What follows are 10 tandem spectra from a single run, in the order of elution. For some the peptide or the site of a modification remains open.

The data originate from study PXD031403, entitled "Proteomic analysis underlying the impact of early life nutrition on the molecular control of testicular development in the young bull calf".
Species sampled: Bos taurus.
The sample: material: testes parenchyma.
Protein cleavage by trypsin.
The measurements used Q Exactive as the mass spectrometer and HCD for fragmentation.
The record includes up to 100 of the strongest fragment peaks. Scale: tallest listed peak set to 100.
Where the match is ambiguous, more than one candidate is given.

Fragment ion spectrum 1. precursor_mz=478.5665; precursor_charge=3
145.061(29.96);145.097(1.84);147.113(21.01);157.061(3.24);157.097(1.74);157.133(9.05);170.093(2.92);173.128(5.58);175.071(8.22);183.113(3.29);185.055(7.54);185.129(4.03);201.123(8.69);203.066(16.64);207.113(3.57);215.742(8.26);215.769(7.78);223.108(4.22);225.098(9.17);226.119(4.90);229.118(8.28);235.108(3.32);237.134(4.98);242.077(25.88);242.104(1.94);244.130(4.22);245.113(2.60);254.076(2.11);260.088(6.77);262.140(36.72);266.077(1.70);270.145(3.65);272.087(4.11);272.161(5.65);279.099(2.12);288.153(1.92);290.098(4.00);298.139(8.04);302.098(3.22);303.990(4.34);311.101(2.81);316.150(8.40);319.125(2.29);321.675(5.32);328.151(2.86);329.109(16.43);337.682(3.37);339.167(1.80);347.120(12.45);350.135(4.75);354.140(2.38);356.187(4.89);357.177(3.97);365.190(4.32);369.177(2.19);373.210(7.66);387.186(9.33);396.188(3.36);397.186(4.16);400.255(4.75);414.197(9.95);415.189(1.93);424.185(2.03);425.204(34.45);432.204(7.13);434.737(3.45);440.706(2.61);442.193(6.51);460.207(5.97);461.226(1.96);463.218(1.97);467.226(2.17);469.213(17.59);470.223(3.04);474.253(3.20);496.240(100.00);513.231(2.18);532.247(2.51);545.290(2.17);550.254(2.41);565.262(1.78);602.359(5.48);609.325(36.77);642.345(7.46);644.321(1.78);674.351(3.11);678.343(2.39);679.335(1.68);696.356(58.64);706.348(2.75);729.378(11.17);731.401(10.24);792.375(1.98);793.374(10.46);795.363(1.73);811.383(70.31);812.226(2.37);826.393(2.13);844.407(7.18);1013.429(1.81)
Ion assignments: none
Candidate: unassigned
Neutral mass: 1432.678 Da
Several fragments fit a peptide of similar m/z: GSDSIAYDK/2 at m/z 478.22, with 145.061 b2+, 147.113 y1+, 260.088 b3+, 262.140 y2+, 347.120 b4+, 425.204 y3+, 460.207 b5+, 496.240 y4+, 609.325 y5+, 696.356 y6+, 811.383 y7+

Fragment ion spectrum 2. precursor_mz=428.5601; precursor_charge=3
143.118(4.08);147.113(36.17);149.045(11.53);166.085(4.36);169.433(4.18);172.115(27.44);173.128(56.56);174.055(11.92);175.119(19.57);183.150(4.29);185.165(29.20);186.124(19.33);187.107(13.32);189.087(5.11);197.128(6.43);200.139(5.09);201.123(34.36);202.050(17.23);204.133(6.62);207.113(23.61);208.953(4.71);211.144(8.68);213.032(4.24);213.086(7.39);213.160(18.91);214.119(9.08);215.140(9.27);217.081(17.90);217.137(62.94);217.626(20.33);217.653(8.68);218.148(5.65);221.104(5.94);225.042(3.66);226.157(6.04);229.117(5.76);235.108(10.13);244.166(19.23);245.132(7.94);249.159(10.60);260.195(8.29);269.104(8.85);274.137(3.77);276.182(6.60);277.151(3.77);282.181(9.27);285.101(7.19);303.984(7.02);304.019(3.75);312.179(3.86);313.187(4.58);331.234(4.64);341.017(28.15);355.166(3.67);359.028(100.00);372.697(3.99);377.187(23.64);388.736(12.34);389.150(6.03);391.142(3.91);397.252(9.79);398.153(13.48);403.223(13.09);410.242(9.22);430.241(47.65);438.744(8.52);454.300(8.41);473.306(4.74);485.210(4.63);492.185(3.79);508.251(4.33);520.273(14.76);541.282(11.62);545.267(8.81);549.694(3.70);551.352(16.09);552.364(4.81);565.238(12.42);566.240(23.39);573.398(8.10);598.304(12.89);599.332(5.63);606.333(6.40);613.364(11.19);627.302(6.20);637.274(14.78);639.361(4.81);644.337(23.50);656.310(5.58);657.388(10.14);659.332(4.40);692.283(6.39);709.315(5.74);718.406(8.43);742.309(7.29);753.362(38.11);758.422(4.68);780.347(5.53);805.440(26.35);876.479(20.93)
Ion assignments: none
Candidate: no reliable match
Neutral mass: 1282.658 Da

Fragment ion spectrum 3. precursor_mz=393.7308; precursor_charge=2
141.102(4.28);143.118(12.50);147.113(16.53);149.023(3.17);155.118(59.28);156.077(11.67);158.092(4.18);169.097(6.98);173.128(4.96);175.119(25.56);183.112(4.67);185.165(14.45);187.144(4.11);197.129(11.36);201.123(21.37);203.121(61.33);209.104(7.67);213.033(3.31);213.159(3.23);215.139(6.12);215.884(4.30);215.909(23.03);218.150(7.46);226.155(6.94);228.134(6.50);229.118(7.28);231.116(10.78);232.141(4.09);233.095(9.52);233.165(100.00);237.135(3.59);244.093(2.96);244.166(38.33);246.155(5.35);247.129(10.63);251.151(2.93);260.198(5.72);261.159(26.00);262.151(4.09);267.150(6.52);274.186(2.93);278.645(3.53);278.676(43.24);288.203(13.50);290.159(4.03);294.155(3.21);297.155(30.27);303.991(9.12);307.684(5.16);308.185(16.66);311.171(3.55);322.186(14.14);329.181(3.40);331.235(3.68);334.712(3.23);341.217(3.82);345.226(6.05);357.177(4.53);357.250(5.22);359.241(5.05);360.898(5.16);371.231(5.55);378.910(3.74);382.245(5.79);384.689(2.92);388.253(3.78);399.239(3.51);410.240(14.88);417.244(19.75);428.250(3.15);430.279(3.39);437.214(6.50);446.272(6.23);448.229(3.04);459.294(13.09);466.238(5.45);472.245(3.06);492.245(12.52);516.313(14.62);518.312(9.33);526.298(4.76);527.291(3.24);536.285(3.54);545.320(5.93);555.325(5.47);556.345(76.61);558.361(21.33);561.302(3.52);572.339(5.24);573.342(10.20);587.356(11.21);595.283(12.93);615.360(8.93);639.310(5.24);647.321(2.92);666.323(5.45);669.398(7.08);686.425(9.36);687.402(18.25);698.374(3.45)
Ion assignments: 147.113 y1+, 260.198 y2+, 388.253 y3+, 459.294 y4+, 556.345 y5+, 278.676 y5++, 231.116 b2+, 371.231 y3-NH3+, 203.121 a2+, 297.155 int(PAQ), 410.240 int(PAQL)
Candidate: VMPAQLK, probability 60%
Neutral mass: 785.447 Da
Probably mixed in: HAVTGEAVELR/3 at m/z 394.55, with 175.119 y1+, 209.104 b2+, 288.203 y2+, 417.244 y3+, 466.238 b5+, 516.313 y4+, 595.283 b6+, 666.323 b7+

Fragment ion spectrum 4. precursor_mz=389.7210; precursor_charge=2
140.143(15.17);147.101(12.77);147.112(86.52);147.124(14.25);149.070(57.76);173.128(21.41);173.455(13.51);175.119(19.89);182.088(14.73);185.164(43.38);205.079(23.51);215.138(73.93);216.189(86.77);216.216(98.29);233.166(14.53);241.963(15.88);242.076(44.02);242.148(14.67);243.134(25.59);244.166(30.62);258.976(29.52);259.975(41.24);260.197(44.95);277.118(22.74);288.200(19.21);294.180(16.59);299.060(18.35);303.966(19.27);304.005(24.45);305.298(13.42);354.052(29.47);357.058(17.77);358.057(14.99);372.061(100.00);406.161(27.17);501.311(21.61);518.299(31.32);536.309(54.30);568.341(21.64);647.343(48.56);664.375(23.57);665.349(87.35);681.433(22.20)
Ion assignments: none
Candidate: unidentified
Neutral mass: 777.427 Da

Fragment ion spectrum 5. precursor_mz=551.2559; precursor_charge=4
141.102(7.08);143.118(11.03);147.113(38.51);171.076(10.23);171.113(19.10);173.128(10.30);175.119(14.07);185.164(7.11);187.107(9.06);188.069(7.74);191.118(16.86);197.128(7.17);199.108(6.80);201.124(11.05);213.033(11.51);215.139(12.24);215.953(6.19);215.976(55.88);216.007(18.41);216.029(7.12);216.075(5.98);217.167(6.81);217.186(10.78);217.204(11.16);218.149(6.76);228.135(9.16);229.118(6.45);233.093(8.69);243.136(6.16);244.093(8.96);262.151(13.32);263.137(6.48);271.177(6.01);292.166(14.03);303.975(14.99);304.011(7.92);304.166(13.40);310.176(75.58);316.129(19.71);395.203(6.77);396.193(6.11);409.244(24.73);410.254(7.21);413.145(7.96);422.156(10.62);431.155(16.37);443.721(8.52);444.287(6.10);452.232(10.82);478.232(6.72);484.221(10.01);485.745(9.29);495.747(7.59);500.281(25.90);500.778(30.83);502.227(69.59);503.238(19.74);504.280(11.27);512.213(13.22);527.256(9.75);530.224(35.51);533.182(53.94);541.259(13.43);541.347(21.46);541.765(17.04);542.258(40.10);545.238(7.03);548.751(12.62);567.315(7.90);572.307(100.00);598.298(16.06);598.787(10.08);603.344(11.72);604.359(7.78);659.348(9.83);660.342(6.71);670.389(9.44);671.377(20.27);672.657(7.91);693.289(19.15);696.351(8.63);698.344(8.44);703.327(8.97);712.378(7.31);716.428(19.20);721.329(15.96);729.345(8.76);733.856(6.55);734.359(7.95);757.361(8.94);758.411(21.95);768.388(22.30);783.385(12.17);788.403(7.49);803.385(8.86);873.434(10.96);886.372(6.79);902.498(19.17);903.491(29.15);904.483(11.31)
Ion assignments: none
Candidate: no confident match
Neutral mass: 2200.994 Da

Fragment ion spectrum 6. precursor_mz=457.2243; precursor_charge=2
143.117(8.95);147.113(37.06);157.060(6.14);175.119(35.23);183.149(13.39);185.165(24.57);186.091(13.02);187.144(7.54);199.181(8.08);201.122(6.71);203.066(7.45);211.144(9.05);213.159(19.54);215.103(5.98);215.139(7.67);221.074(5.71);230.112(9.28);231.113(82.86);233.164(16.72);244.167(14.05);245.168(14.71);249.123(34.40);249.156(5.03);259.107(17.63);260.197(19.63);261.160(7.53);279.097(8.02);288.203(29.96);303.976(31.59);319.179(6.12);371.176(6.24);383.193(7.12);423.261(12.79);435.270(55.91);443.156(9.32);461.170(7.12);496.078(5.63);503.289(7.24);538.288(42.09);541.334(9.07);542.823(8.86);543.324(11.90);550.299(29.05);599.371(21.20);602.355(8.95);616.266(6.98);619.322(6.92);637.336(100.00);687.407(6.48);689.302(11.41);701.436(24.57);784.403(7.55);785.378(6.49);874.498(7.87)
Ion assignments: 175.119 y1+, 288.203 y2+, 435.270 y3+, 550.299 y4+, 637.336 y5+, 784.403 y6+, 619.322 y5-H2O+, 259.107 b2-H2O+, 461.170 b4-H2O+, 249.123 a2+
Candidate: EFSDFIR, probability 95%
Protein: Structural maintenance of chromosomes flexible hinge domain-containing protein 1 (SMCHD1, A0AAA9RTW0) | Position in protein: 1237-1243 | Neutral mass: 912.434 Da

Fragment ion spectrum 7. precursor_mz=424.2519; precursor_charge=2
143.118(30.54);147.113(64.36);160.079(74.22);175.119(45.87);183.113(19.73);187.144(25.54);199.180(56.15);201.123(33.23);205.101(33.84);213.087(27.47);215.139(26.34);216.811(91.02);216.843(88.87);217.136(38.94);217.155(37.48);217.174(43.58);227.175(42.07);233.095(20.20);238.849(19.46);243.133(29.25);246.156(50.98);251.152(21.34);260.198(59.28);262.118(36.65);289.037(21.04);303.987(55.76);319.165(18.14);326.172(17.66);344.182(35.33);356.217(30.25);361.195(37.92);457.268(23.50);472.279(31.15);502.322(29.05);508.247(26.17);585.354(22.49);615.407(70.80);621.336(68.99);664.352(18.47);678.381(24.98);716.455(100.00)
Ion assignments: 147.113 y1+, 260.198 y2+, 502.322 y4+, 615.407 y5+, 716.455 y6+, 233.095 b2+, 205.101 a2+, 326.172 int(TLE-H2O), 344.182 int(TLE), 356.217 int(LEL), 457.268 int(TLEL)
Candidate: MTLELIK, probability 80%
Neutral mass: 846.489 Da

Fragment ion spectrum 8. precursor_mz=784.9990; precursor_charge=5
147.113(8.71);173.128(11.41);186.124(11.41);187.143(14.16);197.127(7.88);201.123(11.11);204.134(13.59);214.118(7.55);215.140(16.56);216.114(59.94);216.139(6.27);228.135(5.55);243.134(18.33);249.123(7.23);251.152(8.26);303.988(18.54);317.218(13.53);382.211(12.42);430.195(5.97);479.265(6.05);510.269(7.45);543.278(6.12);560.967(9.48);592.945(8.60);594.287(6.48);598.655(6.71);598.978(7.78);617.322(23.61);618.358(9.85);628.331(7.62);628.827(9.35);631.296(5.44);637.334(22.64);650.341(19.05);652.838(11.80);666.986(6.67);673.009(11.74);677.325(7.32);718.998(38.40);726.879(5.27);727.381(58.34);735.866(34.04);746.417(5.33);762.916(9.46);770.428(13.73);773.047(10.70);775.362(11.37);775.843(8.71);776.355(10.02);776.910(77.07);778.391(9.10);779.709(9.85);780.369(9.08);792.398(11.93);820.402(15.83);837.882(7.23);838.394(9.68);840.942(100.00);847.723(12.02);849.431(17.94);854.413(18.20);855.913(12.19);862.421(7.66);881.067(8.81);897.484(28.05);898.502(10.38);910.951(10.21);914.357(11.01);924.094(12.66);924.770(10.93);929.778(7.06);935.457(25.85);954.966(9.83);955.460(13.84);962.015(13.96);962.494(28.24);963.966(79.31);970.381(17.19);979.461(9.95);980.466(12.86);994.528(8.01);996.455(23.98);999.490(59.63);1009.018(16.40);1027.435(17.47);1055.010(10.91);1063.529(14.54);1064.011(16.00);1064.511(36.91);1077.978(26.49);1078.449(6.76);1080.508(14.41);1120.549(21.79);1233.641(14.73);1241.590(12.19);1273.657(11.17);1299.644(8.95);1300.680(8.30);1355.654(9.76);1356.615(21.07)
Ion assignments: none
Candidate: unassigned
Neutral mass: 3919.959 Da

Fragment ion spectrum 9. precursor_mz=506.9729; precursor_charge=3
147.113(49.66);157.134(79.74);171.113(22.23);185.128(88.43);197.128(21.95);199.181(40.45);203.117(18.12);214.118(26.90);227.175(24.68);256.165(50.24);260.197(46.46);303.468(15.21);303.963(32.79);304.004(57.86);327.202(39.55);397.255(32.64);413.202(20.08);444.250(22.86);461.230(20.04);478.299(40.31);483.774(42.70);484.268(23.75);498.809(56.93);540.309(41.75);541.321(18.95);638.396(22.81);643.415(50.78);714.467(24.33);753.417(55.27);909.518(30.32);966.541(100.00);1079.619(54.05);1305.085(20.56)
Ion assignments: none
Candidate: no reliable match
Neutral mass: 1517.897 Da

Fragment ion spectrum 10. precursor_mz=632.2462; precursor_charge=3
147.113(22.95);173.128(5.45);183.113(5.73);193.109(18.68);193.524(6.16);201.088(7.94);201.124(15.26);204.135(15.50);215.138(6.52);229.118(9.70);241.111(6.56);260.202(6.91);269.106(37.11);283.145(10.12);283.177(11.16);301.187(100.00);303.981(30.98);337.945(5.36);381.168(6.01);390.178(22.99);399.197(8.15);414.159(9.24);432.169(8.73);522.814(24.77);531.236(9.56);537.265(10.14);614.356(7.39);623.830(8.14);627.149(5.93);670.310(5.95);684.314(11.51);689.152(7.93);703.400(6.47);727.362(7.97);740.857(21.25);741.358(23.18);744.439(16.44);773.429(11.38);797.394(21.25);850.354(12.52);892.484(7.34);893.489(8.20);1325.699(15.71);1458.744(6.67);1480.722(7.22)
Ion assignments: none
Candidate: no reliable match
Neutral mass: 1893.717 Da